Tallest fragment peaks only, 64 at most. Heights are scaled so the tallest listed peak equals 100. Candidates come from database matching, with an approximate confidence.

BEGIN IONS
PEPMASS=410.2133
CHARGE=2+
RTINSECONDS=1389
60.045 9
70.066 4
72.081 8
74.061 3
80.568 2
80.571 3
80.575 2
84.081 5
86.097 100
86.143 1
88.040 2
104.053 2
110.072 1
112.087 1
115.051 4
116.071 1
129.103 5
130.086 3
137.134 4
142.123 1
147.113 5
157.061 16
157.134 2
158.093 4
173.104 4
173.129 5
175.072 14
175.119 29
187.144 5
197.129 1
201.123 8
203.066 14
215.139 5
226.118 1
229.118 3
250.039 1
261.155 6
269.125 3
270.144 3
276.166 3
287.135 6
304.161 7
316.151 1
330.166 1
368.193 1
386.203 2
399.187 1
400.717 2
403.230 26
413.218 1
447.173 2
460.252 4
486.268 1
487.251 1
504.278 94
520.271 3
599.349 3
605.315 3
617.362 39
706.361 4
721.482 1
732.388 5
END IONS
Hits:
- SDITVER (99%)
Modified residues: none | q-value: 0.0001 | Order taken from the database: none
Explained peaks: 86.097 (imm(L/I)), 504.278 (y_4), 617.362 (y_5), 175.119 (y_1), 403.230 (y_3), 203.066 (b_2), 175.072 (a_2), 60.045 (a_1), 201.123 (int(TV)), 72.081 (imm(V)), 304.161 (y_2), 287.135 (y_2-NH3), 732.388 (y_6), 173.129 (int(TV-CO)), 187.144 (int(IT-CO)), 215.139 (int(IT)), 158.093 (y_1-NH3), 74.061 (imm(T)), 599.349 (y_5-H2O), 229.118 (int(DI)), 386.203 (y_3-NH3), 88.040 (imm(D)), 486.268 (y_4-H2O), 330.166 (int(DIT)), 487.251 (y_4-NH3), 316.151 (b_3), 399.187 (b_4-H2O), 112.087 (imm(R-NH3)), 197.129 (int(IT-H2O))

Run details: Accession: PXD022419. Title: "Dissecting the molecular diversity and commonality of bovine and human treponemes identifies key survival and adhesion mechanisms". Sample conditions: organism: Treponema phagedenis; material: cell pellet. Digestion was done with trypsin. Measurements were performed with Q Exactive as the instrument.